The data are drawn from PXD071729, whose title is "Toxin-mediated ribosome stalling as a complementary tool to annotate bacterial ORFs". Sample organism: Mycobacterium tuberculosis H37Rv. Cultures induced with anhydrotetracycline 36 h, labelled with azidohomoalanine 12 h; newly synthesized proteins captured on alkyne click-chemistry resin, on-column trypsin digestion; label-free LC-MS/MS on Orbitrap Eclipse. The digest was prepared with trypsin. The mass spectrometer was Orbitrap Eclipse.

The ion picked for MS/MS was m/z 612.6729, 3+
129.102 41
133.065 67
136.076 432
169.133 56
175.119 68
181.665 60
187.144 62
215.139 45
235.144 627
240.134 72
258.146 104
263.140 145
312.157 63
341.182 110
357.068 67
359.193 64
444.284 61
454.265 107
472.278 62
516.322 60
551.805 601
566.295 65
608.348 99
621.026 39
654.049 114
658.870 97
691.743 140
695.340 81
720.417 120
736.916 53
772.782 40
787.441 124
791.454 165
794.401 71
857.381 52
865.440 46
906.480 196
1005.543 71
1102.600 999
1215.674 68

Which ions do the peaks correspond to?
y10 = 1102.600, a2 = 235.144, y10(2+) = 551.805, Y immonium = 136.076, y8 = 906.480, y7 = 791.454, b2 = 263.140, y15(2+) = 787.441, y6 = 720.417, int VTG = 258.146, y11(2+) = 608.348, y12(2+) = 658.870, int VTG-H2O = 240.134, y9 = 1005.543, y1 = 175.119, int TGVT = 359.193, int PVD = 312.157, int TL-CO = 187.144, y4 = 516.322, y14(2+) = 736.916, int TL = 215.139

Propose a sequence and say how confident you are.
1) YVTGVTLPVDAGFVNKR - 0.99
Looks chimeric with: LGPNM[Oxidation]TPELAVEYVER [z=3] - y4 = 566.295, y5 = 695.340, y6 = 794.401, y7 = 865.440